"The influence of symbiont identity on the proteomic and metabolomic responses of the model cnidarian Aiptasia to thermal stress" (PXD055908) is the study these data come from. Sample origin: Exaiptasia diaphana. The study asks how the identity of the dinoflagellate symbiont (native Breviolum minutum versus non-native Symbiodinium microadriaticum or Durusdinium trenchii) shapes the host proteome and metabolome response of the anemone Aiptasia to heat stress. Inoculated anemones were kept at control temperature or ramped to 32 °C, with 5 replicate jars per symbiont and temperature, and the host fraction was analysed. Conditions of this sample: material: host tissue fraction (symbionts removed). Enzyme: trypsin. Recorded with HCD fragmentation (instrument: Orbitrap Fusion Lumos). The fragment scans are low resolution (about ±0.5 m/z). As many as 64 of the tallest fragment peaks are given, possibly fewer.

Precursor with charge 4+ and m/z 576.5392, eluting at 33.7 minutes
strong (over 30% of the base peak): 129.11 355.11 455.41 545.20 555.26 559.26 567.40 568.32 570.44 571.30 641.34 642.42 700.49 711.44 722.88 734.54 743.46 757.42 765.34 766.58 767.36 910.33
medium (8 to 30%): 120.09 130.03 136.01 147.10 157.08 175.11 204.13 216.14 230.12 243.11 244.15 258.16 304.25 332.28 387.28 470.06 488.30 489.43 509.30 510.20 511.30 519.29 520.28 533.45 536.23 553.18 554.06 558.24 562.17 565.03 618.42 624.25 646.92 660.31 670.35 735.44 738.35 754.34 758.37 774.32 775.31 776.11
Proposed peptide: AKQNQALQEM[Oxidation]QDELD[Carbamidomethyl]NVKK (possible, 40%); alternatively AKQNQALQEM[Oxidation]QDELDNVK[Carbamidomethyl]K (unlikely, 35%)
Too few site-determining ions to place the modification firmly.
Neutral mass: 2302.128 Da
Fragment matches (best match):
129.11 → y(1)-H2O+
641.34 → b(6)+
570.44 → b(5)+
711.44 → y(11)++
555.26 → y(13)+++
509.30 → y(8)++
646.92 → y(10)++
775.31 → y(12)++
147.10 → y(1)+
660.31 → y(5)+
754.34 → b(7)+
624.25 → b(6)-NH3+
387.28 → y(6)++
258.16 → y(2)-NH3+
488.30 → y(4)+
553.18 → b(5)-NH3+